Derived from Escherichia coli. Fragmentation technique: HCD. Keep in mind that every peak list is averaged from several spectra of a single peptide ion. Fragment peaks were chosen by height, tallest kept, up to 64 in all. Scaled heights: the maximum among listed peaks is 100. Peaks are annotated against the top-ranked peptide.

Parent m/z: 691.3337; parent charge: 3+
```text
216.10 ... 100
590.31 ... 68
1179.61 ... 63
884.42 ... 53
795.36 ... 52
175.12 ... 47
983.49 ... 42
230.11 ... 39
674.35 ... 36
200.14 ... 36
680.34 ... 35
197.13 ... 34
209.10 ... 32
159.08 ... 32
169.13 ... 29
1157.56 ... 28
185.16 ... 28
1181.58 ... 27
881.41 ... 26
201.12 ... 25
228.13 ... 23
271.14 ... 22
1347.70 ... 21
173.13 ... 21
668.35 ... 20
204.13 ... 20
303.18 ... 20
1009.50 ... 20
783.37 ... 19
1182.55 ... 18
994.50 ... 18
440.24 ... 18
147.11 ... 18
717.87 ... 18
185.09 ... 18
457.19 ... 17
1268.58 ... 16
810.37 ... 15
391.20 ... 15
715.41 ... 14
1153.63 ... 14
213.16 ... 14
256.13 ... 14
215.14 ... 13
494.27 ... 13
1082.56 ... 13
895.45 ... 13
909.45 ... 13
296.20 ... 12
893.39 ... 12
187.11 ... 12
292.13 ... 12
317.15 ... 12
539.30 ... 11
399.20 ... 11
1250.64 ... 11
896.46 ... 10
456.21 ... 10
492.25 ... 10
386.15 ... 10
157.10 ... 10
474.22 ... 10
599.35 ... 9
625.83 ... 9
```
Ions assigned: 175.12: y(1) +R, 303.18: y(2) +Q, 440.24: y(3) +H, 539.30: y(4) +V, 668.35: y(5) +E, 783.37: y(6) +D, 884.42: y(7) +T, 983.49: y(8) +V, 492.25: y(8) 2+, 1082.56: y(9) +V, 1179.61: y(10) +P, 590.31: y(10) 2+, 1250.64: y(11) +A, 625.83: y(11) 2+, 1347.70: y(12) +P, 674.35: y(12) 2+, 717.87: y(13) 2+ +S, 159.08: b(2) +TG, 216.10: b(3) +G, 893.39: b(10), 386.15: b(5)-H2O, 457.19: b(6)-H2O, 157.10: int SP-CO, 169.13: int PV-CO, 173.13: int VT-CO, 185.09: int SP, 197.13: int PV, 201.12: int VT, 256.13: int SPA, 292.13: int GAY, 296.20: int PVV
Putative peptide: TGGMGAYSPAPVVTDEVHQR, probability 99%
Bond coverage: 15 of 19; Residues whose order the peaks leave open: T1-G2, M4-Y7